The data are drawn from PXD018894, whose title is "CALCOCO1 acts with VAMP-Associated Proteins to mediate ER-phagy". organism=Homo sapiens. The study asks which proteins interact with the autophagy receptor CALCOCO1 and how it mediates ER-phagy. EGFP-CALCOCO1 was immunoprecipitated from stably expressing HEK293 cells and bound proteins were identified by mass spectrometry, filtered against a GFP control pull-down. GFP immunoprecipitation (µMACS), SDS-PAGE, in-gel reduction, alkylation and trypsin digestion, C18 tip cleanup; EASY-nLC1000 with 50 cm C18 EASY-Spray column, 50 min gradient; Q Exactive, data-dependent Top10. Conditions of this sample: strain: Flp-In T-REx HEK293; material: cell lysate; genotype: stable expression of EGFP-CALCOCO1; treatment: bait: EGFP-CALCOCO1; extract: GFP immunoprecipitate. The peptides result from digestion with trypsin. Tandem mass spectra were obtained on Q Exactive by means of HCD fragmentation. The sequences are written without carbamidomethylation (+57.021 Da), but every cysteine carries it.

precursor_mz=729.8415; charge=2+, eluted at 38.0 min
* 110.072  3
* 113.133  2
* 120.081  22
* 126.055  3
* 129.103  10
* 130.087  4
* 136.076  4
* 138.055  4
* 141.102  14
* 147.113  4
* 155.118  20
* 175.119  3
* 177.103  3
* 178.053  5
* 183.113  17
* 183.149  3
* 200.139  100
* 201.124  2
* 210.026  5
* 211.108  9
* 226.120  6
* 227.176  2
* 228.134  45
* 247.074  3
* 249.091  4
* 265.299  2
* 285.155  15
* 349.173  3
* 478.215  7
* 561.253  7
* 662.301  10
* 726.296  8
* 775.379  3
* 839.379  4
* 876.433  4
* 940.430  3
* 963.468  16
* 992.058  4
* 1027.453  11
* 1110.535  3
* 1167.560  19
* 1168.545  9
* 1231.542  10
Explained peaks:
- a(2), 200.14
- b(2), 228.13
- immonium F, 120.08
- b(9)-H2O, 963.47
- b(3), 285.16
- y(9), 1027.45
- y(1)-H2O, 129.10
- y(11), 1231.54
- y(6)-CH4SO, 662.30
- b(2)-NH3, 211.11
- y(6), 726.30
- y(5)-CH4SO, 561.25
- y(4), 478.22
- y(8)-CH4SO, 876.43
- y(7), 839.38
- TM[Oxidation] internal, 249.09
- y(1)-NH3, 130.09
- y(1), 147.11
- y(8), 940.43
- y(10)-CH4SO, 1110.54
- y(7)-CH4SO, 775.38
- y(3), 349.17
Suggested sequence: NIGFSTLTM[Oxidation]ESDK
ID confidence: almost certain, 99%
Precursor error: -1.6 ppm
Measured neutral mass: 1457.668 Da
Termini: one end was not made by the enzyme
Residues the ladder does not order: N1-I2, T8-M9, S11-D12